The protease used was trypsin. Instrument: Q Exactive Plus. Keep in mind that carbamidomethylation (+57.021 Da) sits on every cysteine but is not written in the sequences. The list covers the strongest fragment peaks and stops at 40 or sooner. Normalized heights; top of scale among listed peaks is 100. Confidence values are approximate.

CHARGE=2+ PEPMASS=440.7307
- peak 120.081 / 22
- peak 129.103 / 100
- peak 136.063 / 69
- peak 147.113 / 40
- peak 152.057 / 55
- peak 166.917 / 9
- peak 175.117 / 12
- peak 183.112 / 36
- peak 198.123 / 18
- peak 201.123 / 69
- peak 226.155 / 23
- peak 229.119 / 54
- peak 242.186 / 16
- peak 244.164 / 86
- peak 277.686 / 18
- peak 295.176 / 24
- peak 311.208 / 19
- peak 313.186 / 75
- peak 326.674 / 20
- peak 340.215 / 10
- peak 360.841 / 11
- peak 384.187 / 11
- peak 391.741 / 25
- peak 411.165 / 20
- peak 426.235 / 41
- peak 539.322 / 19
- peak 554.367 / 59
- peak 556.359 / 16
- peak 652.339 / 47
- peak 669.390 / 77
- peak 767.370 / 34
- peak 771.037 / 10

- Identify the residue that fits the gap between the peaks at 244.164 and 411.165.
  Subtraction gives 167.001, which matches the residue mass of serine (S) with phosphorylation (166.998).

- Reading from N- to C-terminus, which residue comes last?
  Lysine, symbol K.

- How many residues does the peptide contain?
  The peptide has 7 residues.

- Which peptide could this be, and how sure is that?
  LDLKS[+79.9663]PK, probability 0.99

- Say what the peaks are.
  129.103,y1-H2O
244.164,y2
669.390,y6-H3PO4
313.186,y3-H3PO4
201.123,a2
554.367,y5-H3PO4
229.119,b2
652.339,y5
147.113,y1
767.370,y6
391.741,precursor-H3PO4²⁺
226.155,y2-H2O
411.165,y3
326.674,y5²⁺
539.322,b5-H3PO4
277.686,y5-H3PO4²⁺
242.186,int LK
384.187,y6²⁺

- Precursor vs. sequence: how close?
  Theoretical m/z = 440.7306, thus error = +0.2 ppm.

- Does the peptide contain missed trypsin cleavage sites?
  1 found, after K4.

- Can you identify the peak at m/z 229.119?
  mz=229.119; ion=b2; description=the first 2 residues (LD), charge 1+